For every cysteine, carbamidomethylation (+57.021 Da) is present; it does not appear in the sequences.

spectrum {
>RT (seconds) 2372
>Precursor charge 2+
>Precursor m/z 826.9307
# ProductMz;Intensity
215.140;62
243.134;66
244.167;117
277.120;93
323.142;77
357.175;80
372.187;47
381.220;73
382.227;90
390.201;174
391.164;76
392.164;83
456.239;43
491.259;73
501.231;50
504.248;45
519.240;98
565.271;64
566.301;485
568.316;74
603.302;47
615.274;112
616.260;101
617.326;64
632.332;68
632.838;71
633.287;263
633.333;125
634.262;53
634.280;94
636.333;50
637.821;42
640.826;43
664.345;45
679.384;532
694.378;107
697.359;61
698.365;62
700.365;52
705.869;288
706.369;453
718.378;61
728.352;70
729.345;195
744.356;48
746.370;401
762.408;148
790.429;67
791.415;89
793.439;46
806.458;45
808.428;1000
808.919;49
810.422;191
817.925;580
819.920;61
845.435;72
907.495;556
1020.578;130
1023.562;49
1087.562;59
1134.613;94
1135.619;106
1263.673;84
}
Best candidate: ELFENLVELGQHPK
Match confidence: very high, 99%
Other possibilities: nothing close
Mods: none; Molecular formula: C75H117N19O23; Calculated monoisotopic mass: 1651.8570 Da; Error: -6.1 ppm; Measured neutral mass: 1651.847 Da; Residues whose order the peaks leave open: G10-Q11, P13-K14
Fragment ions:
- 215.140: a2
- 243.134: b2
- 244.167: y2
- 323.142: internal GQH
- 357.175: internal ENL
- 372.187: b3-H2O
- 381.220: y3
- 390.201: b3
- 456.239: internal ENLV
- 501.231: b4-H2O
- 519.240: b4
- 566.301: y5
- 615.274: b5-H2O
- 616.260: b5-NH3
- 632.332: y11^2
- 632.838: y11^2 M+1
- 633.287: b5
- 679.384: y6
- 697.359: y12-NH3^2
- 705.869: y12^2
- 706.369: y12^2 M+1
- 718.378: a6
- 728.352: b6-H2O
- 729.345: b6-NH3
- 746.370: b6
- 762.408: y13^2
- 790.429: y7-H2O
- 791.415: y7-NH3
- 808.428: y7
- 817.925: p-H2O^2
- 845.435: b7
- 907.495: y8
- 1020.578: y9
- 1087.562: b9
- 1134.613: y10
- 1135.619: y10 M+1
- 1263.673: y11

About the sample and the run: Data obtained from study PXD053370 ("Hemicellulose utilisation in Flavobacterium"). Sampled organism(s): Flavobacterium sp. F52. Sample details: material: whole cells; medium: minimal A medium with glucose. Proteolysis: trypsin. MS/MS acquired on Orbitrap Fusion.